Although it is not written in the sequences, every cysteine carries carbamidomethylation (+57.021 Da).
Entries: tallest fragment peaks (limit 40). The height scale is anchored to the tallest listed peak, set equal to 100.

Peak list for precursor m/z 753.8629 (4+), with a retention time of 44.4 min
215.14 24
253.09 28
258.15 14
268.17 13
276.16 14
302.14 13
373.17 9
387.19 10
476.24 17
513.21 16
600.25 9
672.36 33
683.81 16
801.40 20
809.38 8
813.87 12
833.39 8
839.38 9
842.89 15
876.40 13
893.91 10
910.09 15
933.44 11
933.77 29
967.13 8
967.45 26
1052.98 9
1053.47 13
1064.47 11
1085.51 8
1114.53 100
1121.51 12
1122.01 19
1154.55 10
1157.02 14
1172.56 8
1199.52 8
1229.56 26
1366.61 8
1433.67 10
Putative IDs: {"ITATEALAHDYLSPYHDPTDEPVAEEK": "90%"}
Formula: C133H198N32O48
Theoretical neutral mass: 3011.4036 Da
Intensity explained: 76%
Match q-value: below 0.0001
Source protein: Mitogen-activated protein kinase HOG1 (HOG1, P0C431)
Organism: Gibberella zeae
Neutral mass: 3011.422 Da
Stretches of unproven order: I1-T2, A3-A6, D10-S13, P14-Y15, P18-D20, P22-V23, A24-E25
Peak assignments: 215.14 [b2], 253.09 [internal HD], 258.15 [y2-H2O], 268.17 [b3-H2O], 276.16 [y2], 302.14 [internal ATE], 373.17 [internal ATEA], 387.19 [y3-H2O], 476.24 [y4], 513.21 [internal PYHD], 672.36 [y6], 683.81 [y12++], 801.40 [y7], 809.38 [y21+++], 813.87 [y14++], 933.44 [y25+++], 933.77 [y25+++ isotope], 1052.98 [y18++], 1053.47 [y18++ isotope], 1114.53 [y10], 1121.51 [y19++], 1122.01 [y19++ isotope], 1157.02 [y20++], 1229.56 [y11], 1366.61 [y12], 1433.67 [b26++]

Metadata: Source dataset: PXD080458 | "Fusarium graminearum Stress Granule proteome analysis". Species of origin: Fusarium graminearum. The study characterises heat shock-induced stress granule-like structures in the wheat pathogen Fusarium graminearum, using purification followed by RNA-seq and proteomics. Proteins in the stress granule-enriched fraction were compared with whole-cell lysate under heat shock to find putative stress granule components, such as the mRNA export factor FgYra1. Recorded for this sample: extract: stress granule-enriched fraction. The digestion used trypsin. Acquired on Q Exactive.